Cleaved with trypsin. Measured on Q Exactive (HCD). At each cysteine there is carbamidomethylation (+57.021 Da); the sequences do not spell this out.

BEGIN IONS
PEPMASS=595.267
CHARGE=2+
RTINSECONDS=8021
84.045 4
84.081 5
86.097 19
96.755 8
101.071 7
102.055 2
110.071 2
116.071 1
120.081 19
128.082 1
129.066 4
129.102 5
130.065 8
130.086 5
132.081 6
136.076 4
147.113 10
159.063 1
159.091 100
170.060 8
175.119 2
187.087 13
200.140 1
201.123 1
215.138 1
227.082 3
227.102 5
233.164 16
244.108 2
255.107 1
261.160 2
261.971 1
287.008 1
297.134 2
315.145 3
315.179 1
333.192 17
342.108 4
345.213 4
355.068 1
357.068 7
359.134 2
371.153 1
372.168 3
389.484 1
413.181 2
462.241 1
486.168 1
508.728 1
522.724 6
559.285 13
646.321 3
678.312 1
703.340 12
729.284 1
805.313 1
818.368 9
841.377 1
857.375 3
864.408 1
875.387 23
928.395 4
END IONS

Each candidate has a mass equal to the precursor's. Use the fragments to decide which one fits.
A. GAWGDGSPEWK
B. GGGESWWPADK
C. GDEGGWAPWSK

A
Matched b and y ions: 10 for A, 3 for B and 1 for C.

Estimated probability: 99%
Annotated peaks:
| m/z | ion |
|---|---|
| 84.045 | imm(E-H2O) |
| 84.081 | imm(K-NH3) |
| 101.071 | a2 |
| 102.055 | imm(E) |
| 129.066 | b2 |
| 129.102 | y1-H2O |
| 130.086 | y1-NH3 |
| 147.113 | y1 |
| 159.091 | imm(W) |
| 227.102 | int PE |
| 244.108 | int WG |
| 297.134 | b3-H2O |
| 315.145 | b3 |
| 315.179 | y2-H2O |
| 333.192 | y2 |
| 359.134 | int WGD |
| 372.168 | b4 |
| 413.181 | int PEW |
| 522.724 | y9-NH3 2+ |
| 559.285 | y4 |
| 646.321 | y5 |
| 703.340 | y6 |
| 818.368 | y7 |
| 857.375 | y8-H2O |
| 875.387 | y8 |